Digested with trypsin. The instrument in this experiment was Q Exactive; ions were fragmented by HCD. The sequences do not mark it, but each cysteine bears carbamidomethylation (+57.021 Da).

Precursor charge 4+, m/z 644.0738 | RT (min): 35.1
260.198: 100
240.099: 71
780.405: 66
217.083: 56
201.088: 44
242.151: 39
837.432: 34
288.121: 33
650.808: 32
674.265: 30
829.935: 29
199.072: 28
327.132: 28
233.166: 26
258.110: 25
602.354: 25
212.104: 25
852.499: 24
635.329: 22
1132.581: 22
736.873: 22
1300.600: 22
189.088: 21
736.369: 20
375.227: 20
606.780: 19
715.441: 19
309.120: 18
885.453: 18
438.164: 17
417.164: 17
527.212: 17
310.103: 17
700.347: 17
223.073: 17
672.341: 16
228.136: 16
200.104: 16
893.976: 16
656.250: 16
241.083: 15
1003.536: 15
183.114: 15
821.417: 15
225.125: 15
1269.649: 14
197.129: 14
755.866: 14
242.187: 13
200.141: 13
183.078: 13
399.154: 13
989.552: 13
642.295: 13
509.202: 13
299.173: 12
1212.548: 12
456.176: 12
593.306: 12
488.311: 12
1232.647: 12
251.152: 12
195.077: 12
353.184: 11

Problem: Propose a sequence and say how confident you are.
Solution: EQSEAELQVAQQENHHLNLDLK (prob. 0.99)

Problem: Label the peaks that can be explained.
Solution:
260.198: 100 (y2)
240.099: 71 (b2-H2O)
780.405: 66 (y13++)
217.083: 56 (int(SE))
201.088: 44 (int(EA))
242.151: 39 (int(LQ))
837.432: 34 (none)
288.121: 33 (int(SEA))
650.808: 32 (none)
674.265: 30 (b6)
829.935: 29 (y14++)
199.072: 28 (int(SE-H2O))
327.132: 28 (b3-H2O)
233.166: 26 (none)
258.110: 25 (b2)
602.354: 25 (y5)
212.104: 25 (none)
852.499: 24 (y7)
635.329: 22 (none)
1132.581: 22 (none)
736.873: 22 (y12-NH3++ iso1)
1300.600: 22 (none)
189.088: 21 (int(SE-CO))
736.369: 20 (y12-NH3++)
375.227: 20 (y3)
606.780: 19 (none)
715.441: 19 (y6)
309.120: 18 (none)
885.453: 18 (y15-NH3++)
438.164: 17 (none)
417.164: 17 (int(SEAE))
527.212: 17 (b5-H2O)
310.103: 17 (none)
700.347: 17 (none)
223.073: 17 (none)
672.341: 16 (y11-NH3++)
228.136: 16 (int(QV))
200.104: 16 (int(AQ))
893.976: 16 (y15++)
656.250: 16 (b6-H2O)
241.083: 15 (b2-NH3)
1003.536: 15 (none)
183.114: 15 (none)
821.417: 15 (none)
225.125: 15 (none)
1269.649: 14 (none)
197.129: 14 (none)
755.866: 14 (none)
242.187: 13 (y2-H2O)
200.141: 13 (int(QV-CO))
183.078: 13 (int(EA-H2O))
399.154: 13 (none)
989.552: 13 (y8)
642.295: 13 (none)
509.202: 13 (none)
299.173: 12 (int(QVA))
1212.548: 12 (none)
456.176: 12 (b4-H2O)
593.306: 12 (none)
488.311: 12 (y4)
1232.647: 12 (y10)
251.152: 12 (int(HL))
195.077: 12 (none)
353.184: 11 (none)

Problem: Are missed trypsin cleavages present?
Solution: There are none.

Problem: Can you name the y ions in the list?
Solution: y2, y3, y4, y5, y6, y7, y8, y10, y13, y14 and y15.

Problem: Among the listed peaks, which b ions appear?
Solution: b2 and b6.